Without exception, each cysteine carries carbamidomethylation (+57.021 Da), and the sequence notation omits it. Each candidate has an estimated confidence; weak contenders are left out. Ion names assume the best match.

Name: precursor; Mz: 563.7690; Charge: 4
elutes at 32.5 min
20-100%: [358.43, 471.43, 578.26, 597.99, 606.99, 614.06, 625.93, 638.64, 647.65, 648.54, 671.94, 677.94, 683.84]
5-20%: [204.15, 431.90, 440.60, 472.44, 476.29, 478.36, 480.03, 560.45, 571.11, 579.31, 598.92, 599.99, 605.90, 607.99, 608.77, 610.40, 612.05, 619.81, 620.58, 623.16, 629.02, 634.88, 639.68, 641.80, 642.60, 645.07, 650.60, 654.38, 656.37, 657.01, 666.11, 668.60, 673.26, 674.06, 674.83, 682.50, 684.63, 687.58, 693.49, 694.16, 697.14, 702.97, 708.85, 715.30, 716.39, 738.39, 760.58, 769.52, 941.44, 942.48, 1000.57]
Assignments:
- y2, 204.15
- y7++, 358.43
- y9++, 471.43
- y14+++, 476.29
- b8++, 478.36
- y6, 578.26
- y6 13C, 579.31
- b11-H2O++, 597.99
- y12++, 599.99
- b11++, 606.99
- y18+++ or b12-H2O++, 647.65
- b12++, 656.37
- b19+++, 683.84
- y19+++, 693.49
- b20+++, 702.97
- y7, 715.30
- y7 13C, 716.39
- b14-H2O++, 760.58
- b14++, 769.52
- y9, 941.44
- y9 13C, 942.48
Rank 1: SSHTQEREVASVPEHGTSEGK (99%)
PTMs: none
Precursor mass error: +0.2 ppm
Matched intensity: 50%
Bonds covered: 10 of 20
Protein match: A rare lipoprotein A (rlpA, Q6MI39)
Protein positions: 52-72
Taxon: Bdellovibrio bacteriovorus
Observed mass: 2251.047 Da
Order not fixed by the main ion series: H3-R7, A10-S11, P13-E14, G16-E19

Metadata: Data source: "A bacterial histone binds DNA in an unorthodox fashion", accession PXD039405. Sample details: organism: Bdellovibrio bacteriovorus; material: cells; extract: sucrose gradient top fraction (soluble cytosolic proteins); method: LTQ Orbitrap Velos, CID, 120 min stepped gradient. Protease: trypsin. Fragmentation: CID. Expect fragment mass errors of up to 0.5 m/z.